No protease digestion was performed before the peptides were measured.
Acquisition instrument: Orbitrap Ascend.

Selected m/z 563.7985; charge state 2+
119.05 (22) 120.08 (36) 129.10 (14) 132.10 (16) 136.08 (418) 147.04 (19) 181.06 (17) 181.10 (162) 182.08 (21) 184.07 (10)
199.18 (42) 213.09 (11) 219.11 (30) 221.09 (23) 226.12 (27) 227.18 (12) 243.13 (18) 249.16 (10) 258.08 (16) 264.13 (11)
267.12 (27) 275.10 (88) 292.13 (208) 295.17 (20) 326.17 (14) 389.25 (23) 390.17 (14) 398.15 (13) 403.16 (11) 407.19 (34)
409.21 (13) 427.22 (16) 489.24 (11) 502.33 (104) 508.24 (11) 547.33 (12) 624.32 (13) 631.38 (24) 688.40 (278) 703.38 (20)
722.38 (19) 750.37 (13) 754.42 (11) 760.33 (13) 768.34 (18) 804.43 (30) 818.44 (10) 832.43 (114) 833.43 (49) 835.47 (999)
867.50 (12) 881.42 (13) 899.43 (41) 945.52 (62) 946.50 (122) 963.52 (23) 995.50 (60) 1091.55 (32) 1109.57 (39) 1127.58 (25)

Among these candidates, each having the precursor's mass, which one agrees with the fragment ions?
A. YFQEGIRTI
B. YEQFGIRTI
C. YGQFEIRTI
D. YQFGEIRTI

D = YQFGEIRTI. Count of matched b and y ions: 6 for A, 5 for B, 7 for C and 9 for D.

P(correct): 99%
Matched peaks:
- y1, 132.10
- y3, 389.25
- y4, 502.33
- y5, 631.38
- y6, 688.40
- y7, 835.47
- y8, 963.52
- b2, 292.13
- b8, 995.50
- y7-17, 818.44
- y8-18, 945.52
- y8-17, 946.50
- b2-17, 275.10
- b8-18^2+, 489.24
- a2, 264.13
- EI internal, 243.13
- imm(F), 120.08
- imm(Y), 136.08